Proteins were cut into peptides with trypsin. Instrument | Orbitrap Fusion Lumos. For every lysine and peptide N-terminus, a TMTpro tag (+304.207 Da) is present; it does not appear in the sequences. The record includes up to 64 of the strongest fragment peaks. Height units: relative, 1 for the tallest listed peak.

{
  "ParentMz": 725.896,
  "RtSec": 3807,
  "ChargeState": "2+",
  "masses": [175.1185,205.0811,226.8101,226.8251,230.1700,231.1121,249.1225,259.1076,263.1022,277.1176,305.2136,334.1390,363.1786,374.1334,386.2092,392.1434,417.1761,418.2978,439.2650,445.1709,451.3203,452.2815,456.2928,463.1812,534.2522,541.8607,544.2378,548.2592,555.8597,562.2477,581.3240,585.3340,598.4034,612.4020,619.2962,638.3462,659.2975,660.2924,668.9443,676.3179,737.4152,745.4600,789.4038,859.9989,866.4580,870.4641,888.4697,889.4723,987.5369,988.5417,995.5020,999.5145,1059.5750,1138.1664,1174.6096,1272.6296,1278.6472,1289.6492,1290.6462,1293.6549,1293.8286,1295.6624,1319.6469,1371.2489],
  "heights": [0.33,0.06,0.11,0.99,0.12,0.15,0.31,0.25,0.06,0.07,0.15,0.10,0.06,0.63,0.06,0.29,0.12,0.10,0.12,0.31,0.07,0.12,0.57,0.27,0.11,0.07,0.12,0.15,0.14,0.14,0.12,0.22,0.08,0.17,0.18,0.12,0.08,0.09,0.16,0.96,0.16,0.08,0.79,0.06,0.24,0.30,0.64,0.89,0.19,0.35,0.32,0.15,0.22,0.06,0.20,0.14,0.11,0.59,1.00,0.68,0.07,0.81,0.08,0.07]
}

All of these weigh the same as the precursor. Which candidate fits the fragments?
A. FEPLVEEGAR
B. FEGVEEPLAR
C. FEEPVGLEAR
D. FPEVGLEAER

B (FEGVEEPLAR). The b and y ion matches total 5 for A, 11 for B, 5 for C and 3 for D.

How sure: very high, 99%
Interpreted peaks: 175.12 = y1 +R, 456.29 = y4 +PLA, 585.33 = y5 +E, 870.46 = y8 +GVE, 999.51 = y9 +E, 452.28 = b1 +F, 581.32 = b2 +E, 638.35 = b3 +G, 737.42 = b4 +V, 866.46 = b5 +E, 995.50 = b6 +E, 439.27 = y4-NH3, 305.21 = whole tag